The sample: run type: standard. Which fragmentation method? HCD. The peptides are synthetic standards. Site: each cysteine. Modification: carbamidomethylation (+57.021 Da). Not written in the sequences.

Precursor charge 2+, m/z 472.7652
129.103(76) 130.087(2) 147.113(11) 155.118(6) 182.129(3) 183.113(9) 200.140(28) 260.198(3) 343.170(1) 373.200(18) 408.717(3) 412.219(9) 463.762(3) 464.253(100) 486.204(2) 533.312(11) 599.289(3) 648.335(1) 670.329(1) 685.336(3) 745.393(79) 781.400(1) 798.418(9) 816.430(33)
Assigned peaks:
y1 +K: 147.113
y2 +I: 260.198
y4 +CL: 533.312
y5 +D: 648.335
y6 +P: 745.393
y6^2+: 373.200
y7 +A: 816.430
y7^2+: 408.717
b2 +KA: 200.140
b4 +PD: 412.219
b6 +CL: 685.336
b6^2+: 343.170
b7 +I: 798.418
y1-H2O: 129.103
y1-NH3: 130.087
b2-H2O: 182.129
b2-NH3: 183.113
b7-NH3: 781.400
precursor-H2O^2+: 463.762
precursor-NH3^2+: 464.253
int(PDCL): 486.204
int(PDCLI): 599.289
Candidate peptides:
- KAPDCLIK	0.99
Elemental formula: C41H73N11O12S; Calculated mass: 943.5161 Da; Bonds covered: 6 of 7; Precursor neutral mass: 943.516 Da